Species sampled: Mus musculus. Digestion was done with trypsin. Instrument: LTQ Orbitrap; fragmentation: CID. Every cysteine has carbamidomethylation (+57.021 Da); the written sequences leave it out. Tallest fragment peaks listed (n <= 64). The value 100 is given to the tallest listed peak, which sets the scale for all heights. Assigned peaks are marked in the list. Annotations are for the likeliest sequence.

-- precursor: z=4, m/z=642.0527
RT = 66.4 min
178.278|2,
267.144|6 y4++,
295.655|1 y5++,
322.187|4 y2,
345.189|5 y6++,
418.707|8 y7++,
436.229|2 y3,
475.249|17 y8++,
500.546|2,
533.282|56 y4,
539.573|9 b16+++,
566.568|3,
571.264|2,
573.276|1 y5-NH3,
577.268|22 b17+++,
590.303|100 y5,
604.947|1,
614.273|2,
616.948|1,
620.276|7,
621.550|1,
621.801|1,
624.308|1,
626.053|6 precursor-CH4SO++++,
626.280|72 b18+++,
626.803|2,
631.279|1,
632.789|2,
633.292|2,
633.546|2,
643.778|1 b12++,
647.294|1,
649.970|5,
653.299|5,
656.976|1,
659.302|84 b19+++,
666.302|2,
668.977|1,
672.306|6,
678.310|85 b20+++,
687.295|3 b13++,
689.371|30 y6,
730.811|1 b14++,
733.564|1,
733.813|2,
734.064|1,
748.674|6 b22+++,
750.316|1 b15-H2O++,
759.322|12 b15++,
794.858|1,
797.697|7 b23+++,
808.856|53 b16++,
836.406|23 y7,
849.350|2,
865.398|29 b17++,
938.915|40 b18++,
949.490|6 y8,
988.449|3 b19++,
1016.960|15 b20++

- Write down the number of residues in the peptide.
  Peptide length = 24 residues.

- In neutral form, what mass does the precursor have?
  The neutral mass is 2564.182 Da, from (m/z − 1.00728) × 4.

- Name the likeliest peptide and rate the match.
  NTHCSRPSGTSTSSGVLM[Oxidation]VGPNFR, probability 99%

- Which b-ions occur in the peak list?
  b12, b13, b14, b15, b16, b17, b18, b19, b20, b22 and b23.

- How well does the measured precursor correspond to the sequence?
  Computed m/z 642.0538, giving -1.7 ppm error.

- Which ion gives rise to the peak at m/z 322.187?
  Identity of m/z 322.187: y2 - the last 2 residues (FR), charge 1+.

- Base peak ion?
  m/z 590.303: y5, the last 5 residues (GPNFR), charge 1+.